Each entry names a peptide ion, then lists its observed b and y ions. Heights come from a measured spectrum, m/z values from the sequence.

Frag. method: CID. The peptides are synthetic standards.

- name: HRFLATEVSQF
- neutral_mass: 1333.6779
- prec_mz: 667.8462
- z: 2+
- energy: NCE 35
294.17 = 0.09 b2
313.18 = 0.04 b5++
363.71 = 0.02 b6++
381.18 = 0.06 y3
428.23 = 0.10 b7++
441.24 = 0.02 b3
477.76 = 0.17 b8++
480.25 = 0.05 y4
554.32 = 0.17 b4
585.31 = 1.00 b10++
609.29 = 0.05 y5
625.36 = 0.16 b5
710.34 = 0.03 y6
726.40 = 0.07 b6
781.37 = 0.04 y7
855.45 = 0.15 b7
894.46 = 0.03 y8
954.52 = 0.30 b8
1041.55 = 0.15 b9
1169.61 = 0.03 b10
1197.63 = 0.01 y10

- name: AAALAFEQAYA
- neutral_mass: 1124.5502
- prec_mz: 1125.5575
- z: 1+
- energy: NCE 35
545.31 = 0.03 b6
674.35 = 0.07 b7
728.33 = 0.02 y6
802.41 = 0.17 b8
873.45 = 0.65 b9
912.45 = 0.02 y8
983.48 = 0.02 y9
1036.51 = 1.00 b10
1054.52 = 0.01 y10

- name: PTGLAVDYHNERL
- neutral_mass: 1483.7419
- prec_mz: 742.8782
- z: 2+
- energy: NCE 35
256.13 = 0.09 b3
288.20 = 0.03 y2
369.21 = 0.16 b4
416.21 = 0.02 y6++
417.25 = 0.08 y3
440.25 = 0.25 b5
473.72 = 0.03 y7++
523.26 = 0.10 y8++
531.29 = 0.35 y4
539.32 = 0.32 b6
558.78 = 0.06 y9++
599.28 = 0.04 b11++
615.32 = 0.13 y10++
643.83 = 0.71 y11++
654.35 = 0.52 b7
668.35 = 0.73 y5
677.33 = 0.79 b12++
694.35 = 0.96 y12++
817.41 = 0.11 b8
831.41 = 0.86 y6
946.44 = 1.00 y7
954.47 = 0.19 b9
1045.51 = 0.69 y8
1068.51 = 0.07 b10
1116.54 = 0.55 y9
1197.55 = 0.07 b11
1229.63 = 0.05 y10
1286.65 = 0.10 y11

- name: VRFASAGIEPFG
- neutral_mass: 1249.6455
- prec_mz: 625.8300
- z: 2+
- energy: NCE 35
223.11 = 0.09 y2
256.18 = 0.01 b2
320.16 = 0.54 y3
401.73 = 0.01 b8++
449.20 = 0.15 y4
466.25 = 0.03 b9++
474.28 = 0.05 b4
514.78 = 0.09 b10++
561.31 = 0.05 b5
562.29 = 0.02 y5
576.30 = 0.02 y11++
588.31 = 0.23 b11++
632.35 = 0.04 b6
689.37 = 0.02 b7
690.35 = 0.03 y7
777.38 = 0.03 y8
802.46 = 0.40 b8
931.50 = 1.00 b9
995.48 = 0.03 y10
1028.55 = 0.01 b10

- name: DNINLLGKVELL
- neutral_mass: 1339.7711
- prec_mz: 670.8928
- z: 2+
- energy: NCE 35
230.08 = 0.02 b2
245.19 = 0.08 y2
343.16 = 0.03 b3
374.23 = 0.02 y3
434.75 = 0.01 b8++
457.20 = 0.02 b4
473.30 = 0.03 y4
484.28 = 0.02 b9++
548.80 = 0.28 b10++
556.36 = 0.03 y10++
570.29 = 0.17 b5
601.39 = 0.04 y5
605.35 = 1.00 b11++
613.38 = 0.02 y11++
658.41 = 0.20 y6
683.37 = 0.12 b6
740.39 = 0.03 b7
771.50 = 0.16 y7
868.49 = 0.08 b8
884.58 = 0.04 y8
967.56 = 0.13 b9
998.62 = 0.07 y9
1096.60 = 0.32 b10
1111.71 = 0.01 y10
1209.68 = 0.06 b11

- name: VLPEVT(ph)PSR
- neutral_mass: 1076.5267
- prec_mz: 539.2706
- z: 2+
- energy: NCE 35
213.16 = 0.02 b2
359.20 = 0.01 y3
433.19 = 1.00 y7++
489.74 = 0.10 y8++
865.38 = 0.10 y7

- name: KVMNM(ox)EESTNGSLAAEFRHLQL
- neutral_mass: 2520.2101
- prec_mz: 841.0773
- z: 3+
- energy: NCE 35
260.16 = 0.06 y2
310.65 = 0.06 b5++
333.71 = 0.02 y5++
359.21 = 0.10 b3
373.24 = 0.06 y3
407.24 = 0.08 y6++
439.69 = 0.04 b7++
471.76 = 0.12 y7++
473.25 = 0.04 b4
483.21 = 0.06 b8++
507.28 = 0.06 y8++
510.30 = 0.13 y4
533.73 = 0.08 b9++
542.80 = 0.10 y9++
590.75 = 0.06 b10++
599.34 = 0.21 y10++
619.26 = 0.10 b11++
620.29 = 0.13 b5
662.78 = 0.12 b12++
666.40 = 0.19 y5
671.37 = 0.15 y12++
719.32 = 0.21 b13++
728.39 = 0.35 y13++
749.33 = 0.19 b6
754.84 = 0.40 b14++
790.36 = 0.06 b15++
813.47 = 0.79 y6
822.43 = 0.90 y15++
854.88 = 0.06 b16++
878.37 = 0.17 b7
886.95 = 0.06 y16++
928.41 = 0.06 b17++
942.52 = 0.35 y7
951.47 = 0.04 y17++
965.41 = 0.13 b8
1006.46 = 0.19 b18++
1013.55 = 0.42 y8
1024.99 = 0.13 y18++
1066.45 = 0.15 b9
1074.99 = 0.37 b19++
1082.01 = 0.15 y19++
1084.59 = 0.44 y9
1131.54 = 1.00 b20++
1147.53 = 0.37 y20++
1180.50 = 0.08 b10
1195.57 = 0.10 b21++
1197.06 = 0.35 y21++
1197.67 = 0.52 y10
1284.71 = 0.04 y11
1324.55 = 0.13 b12
1437.63 = 0.06 b13